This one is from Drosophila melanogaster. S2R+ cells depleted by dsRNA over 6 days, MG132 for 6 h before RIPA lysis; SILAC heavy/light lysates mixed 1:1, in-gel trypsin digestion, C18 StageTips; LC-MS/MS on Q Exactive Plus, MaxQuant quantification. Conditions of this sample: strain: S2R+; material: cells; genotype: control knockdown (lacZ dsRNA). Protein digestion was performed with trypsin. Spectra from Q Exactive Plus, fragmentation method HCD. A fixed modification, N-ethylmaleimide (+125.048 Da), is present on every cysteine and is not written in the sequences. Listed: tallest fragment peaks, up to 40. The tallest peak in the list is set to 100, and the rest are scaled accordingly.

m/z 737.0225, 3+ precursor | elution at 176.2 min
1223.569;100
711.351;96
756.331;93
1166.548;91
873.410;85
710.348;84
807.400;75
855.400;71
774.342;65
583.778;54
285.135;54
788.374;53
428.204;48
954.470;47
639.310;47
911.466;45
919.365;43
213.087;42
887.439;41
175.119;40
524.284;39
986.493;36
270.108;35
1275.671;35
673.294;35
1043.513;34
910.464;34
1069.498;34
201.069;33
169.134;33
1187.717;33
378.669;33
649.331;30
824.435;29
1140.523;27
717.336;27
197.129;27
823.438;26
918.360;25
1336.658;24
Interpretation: HTFSAETVLGPDFASGWSTAK
Assignment confidence: fairly high
Precursor error: -1.4 ppm | Explained intensity: 54% | Protein: E3 ubiquitin-protein ligase Ufd4 (Ufd4, Q9VL06) | Species: Drosophila melanogaster | Observed mass: 2208.046 Da | Stretches of unproven order: H1-E6, A14-S15, G16-K21
Annotation: 213.087 int PD | 270.108 int GPD | 378.669 b7-H2O++ | 428.204 b8-H2O++ | 583.778 y11++ | 649.331 y6 | 673.294 b6 | 756.331 b7-H2O | 774.342 b7 | 807.400 y8 | 855.400 b8-H2O | 873.410 b8 | 954.470 y9 | 986.493 b9 | 1043.513 b10 | 1069.498 y10 | 1166.548 y11 | 1223.569 y12 | 1336.658 y13